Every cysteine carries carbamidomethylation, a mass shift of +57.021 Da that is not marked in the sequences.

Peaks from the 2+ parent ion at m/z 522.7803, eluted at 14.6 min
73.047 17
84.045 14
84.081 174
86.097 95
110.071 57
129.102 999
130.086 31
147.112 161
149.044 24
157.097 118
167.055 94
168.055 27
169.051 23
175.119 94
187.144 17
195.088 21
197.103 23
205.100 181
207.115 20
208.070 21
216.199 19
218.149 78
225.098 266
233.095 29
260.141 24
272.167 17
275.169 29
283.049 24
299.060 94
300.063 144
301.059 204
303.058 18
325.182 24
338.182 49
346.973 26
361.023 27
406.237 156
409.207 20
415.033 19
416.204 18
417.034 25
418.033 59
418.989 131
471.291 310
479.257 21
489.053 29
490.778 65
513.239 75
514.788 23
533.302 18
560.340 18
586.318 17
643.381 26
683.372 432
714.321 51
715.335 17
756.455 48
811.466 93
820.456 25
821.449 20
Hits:
#1 SHIM[+15.9949]SAALAK - very likely
Modifications: oxidation on M4
Calculated mass: 1043.5434 Da
Error: +2.6 ppm
Intensity explained: 43%
Bond coverage: 7 of 9
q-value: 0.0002
Organism: Nasonia vitripennis
Stretches of unproven order: S5-A7
Fragment assignments:
* 147.112 = y1
* 218.149 = y2
* 560.340 = y6
* 820.456 = y8
* 479.257 = y9++
* 225.098 = b2
* 338.182 = b3
* 714.321 = b7
* 129.102 = y1-H2O
* 130.086 = y1-NH3
* 756.455 = y8-CH4SO
* 197.103 = a2
* 490.778 = precursor-CH4SO++
* 84.081 = imm(K-NH3)
* 86.097 = imm(L/I)
* 110.071 = imm(H)

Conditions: This sample is of Nasonia vitripennis origin. The protease here was trypsin. Spectra from Q Exactive HF.